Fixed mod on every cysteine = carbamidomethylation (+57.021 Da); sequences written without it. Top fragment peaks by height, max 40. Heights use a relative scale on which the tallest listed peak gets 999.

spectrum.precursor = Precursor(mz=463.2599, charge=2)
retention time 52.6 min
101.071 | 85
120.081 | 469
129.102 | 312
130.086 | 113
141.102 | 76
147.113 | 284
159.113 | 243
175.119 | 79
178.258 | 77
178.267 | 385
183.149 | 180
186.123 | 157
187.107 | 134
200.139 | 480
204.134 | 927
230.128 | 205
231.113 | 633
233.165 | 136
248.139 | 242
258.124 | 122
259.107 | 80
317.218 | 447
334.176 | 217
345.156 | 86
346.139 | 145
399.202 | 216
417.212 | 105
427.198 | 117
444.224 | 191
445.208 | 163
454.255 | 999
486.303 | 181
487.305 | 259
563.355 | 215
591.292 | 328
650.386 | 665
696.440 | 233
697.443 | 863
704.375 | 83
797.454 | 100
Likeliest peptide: QFSVFLGK 99%
Mods: none
Elemental formula: C45H68N10O11
Error: -1.8 ppm
Matched intensity: 59%
Bonds covered: 6 of 7
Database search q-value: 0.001
Neutral mass: 924.505 Da
Stretches of unproven order: V4-F5
Peaks accounted for:
101.071 | 85 <a1>
120.081 | 469 <imm F>
129.102 | 312 <y1-H2O>
130.086 | 113 <y1-NH3>
141.102 | 76 <none>
147.113 | 284 <y1>
159.113 | 243 <none>
175.119 | 79 <none>
178.258 | 77 <none>
178.267 | 385 <none>
183.149 | 180 <none>
186.123 | 157 <y2-H2O>
187.107 | 134 <y2-NH3>
200.139 | 480 <none>
204.134 | 927 <y2>
230.128 | 205 <none>
231.113 | 633 <none>
233.165 | 136 <none>
248.139 | 242 <a2>
258.124 | 122 <b2-H2O>
259.107 | 80 <b2-NH3>
317.218 | 447 <y3>
334.176 | 217 <internal FSV>
345.156 | 86 <b3-H2O>
346.139 | 145 <b3-NH3>
399.202 | 216 <none>
417.212 | 105 <none>
427.198 | 117 <none>
444.224 | 191 <b4-H2O>
445.208 | 163 <b4-NH3>
454.255 | 999 <precursor-H2O++>
486.303 | 181 <none>
487.305 | 259 <none>
563.355 | 215 <y5>
591.292 | 328 <b5-H2O>
650.386 | 665 <y6>
696.440 | 233 <none>
697.443 | 863 <none>
704.375 | 83 <b6-H2O>
797.454 | 100 <y7>

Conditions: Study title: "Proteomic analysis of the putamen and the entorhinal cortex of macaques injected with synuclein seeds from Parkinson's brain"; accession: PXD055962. Sample details: organism: Papio (baboon). The protease here was trypsin. Instrument used: Orbitrap Fusion Lumos. Fragmentation used: HCD.